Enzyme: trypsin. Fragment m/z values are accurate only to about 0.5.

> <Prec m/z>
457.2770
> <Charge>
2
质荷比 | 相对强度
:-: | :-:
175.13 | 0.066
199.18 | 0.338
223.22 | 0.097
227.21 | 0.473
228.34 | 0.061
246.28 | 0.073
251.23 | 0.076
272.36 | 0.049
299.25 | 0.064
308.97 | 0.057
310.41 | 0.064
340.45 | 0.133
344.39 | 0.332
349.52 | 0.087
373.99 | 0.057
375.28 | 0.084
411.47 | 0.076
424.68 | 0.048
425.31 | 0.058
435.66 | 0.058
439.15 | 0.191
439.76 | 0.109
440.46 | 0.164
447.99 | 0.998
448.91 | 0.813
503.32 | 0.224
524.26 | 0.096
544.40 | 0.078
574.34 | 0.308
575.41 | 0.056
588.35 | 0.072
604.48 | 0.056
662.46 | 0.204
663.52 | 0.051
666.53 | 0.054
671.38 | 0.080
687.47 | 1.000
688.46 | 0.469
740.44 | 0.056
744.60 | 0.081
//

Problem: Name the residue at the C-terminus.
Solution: That is arginine (R).

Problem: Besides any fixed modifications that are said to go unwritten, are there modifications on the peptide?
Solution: Negative.

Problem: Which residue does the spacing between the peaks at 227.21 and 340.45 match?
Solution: The residue mass of leucine or isoleucine (L/I) is 113.08, which matches the gap of 113.24.

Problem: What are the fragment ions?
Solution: y1 = 175.13, y2 = 246.28, y3 = 375.28, y4 = 503.32, y5 = 574.34, y6 = 687.47, y6++ = 344.39, b2 = 227.21, b3 = 340.45, b4 = 411.47, a2 = 199.18, precursor-H2O++ = 447.99, y5 13C = 575.41, y6 13C = 688.46

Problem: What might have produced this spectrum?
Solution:
#1 LLLAQEAR [secure]

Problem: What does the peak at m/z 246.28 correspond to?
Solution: The annotation at m/z 246.28 is y2, which stands for the last 2 residues (AR), charge 1+.

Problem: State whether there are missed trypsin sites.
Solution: None present.

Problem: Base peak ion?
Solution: The peak at m/z 687.47 is assigned to y6, which represents the last 6 residues (LAQEAR), charge 1+.

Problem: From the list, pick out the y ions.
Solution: y1, y2, y3, y4, y5 and y6.